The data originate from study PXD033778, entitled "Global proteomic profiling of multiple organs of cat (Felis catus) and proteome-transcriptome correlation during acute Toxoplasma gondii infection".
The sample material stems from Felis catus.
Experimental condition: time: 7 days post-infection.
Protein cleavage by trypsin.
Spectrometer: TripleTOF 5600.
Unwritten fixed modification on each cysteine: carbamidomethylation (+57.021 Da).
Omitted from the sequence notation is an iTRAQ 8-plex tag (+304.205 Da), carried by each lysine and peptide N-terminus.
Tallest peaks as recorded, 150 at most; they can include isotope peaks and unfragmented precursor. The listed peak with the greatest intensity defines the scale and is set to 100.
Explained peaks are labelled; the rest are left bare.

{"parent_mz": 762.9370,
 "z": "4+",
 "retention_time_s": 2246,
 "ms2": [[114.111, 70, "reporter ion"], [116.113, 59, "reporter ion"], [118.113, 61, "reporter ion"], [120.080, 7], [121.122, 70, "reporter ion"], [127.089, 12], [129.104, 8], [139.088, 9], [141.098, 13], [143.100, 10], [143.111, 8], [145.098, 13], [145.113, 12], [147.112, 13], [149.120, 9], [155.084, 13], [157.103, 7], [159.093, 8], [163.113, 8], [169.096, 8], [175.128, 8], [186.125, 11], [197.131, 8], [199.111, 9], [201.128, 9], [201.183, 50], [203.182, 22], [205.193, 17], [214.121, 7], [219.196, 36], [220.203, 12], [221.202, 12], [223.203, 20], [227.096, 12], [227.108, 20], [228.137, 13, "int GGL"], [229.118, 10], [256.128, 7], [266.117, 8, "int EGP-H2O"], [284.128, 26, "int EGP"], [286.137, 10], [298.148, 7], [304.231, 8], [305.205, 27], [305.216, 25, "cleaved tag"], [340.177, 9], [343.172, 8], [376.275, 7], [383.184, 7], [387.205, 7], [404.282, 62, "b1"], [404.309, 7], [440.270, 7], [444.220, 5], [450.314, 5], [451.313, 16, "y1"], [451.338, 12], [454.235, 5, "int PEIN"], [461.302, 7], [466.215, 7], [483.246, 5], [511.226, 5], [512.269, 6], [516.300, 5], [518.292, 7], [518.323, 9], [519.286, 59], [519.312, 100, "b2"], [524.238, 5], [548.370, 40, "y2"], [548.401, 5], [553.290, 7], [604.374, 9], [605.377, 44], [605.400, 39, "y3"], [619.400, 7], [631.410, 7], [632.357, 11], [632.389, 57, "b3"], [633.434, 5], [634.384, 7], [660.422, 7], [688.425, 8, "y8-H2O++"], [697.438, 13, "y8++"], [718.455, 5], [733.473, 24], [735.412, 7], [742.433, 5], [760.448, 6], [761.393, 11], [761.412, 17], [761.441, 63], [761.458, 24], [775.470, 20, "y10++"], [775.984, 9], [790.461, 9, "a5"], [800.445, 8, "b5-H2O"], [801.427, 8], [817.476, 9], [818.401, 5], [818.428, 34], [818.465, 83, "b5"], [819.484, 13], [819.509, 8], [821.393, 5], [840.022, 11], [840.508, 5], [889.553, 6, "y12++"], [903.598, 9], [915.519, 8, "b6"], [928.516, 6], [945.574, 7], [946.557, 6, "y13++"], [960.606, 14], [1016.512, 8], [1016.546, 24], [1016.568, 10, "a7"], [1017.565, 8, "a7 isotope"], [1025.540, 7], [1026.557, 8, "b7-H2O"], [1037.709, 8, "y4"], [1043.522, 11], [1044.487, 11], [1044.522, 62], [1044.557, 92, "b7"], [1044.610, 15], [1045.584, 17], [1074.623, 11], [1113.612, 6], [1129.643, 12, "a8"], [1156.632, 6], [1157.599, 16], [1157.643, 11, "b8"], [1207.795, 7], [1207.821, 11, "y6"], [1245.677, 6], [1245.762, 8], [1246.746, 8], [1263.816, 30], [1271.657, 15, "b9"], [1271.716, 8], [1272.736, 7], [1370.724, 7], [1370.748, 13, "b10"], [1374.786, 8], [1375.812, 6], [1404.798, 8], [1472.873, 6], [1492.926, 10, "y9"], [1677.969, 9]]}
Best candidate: VDIEGPEINVEGVEGGLKGPK
Chance of being right: 0.99
Next best: none found
Monoisotopic mass: 3047.7271 Da
Precursor mass error: -2.7 ppm
Backbone bonds with an ion: 17 of 20
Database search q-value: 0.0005
Protein: AHNAK nucleoprotein (AHNAK, A0ABI8ARF9)
Observed mass: 3047.719 Da
Residues whose order the peaks leave open: E4-G5, E14-G15, G16-L17